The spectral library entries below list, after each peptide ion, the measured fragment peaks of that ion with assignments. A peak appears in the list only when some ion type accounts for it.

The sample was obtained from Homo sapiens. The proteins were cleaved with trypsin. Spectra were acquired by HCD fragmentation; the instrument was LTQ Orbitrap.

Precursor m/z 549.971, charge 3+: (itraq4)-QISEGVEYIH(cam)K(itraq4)
110.071	16	imm. H
136.075	27	imm. Y
243.152	20	y2^2
273.172	12	b1
291.216	100	y1
467.288	22	y2-H2O
485.297	95	y2
598.381	18	y3
659.350	29	b5
758.419	18	b6
Match probability: 0.90

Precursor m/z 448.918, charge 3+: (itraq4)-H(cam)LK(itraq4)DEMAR
110.071	100	imm. H
145.108	50	whole tag
158.092	15	y1-NH3
175.119	34	y1
377.198	12	y3
420.256	97	b4^2
484.778	20	b5^2
503.779	16	y7^2
506.239	36	y4
Match probability: 0.90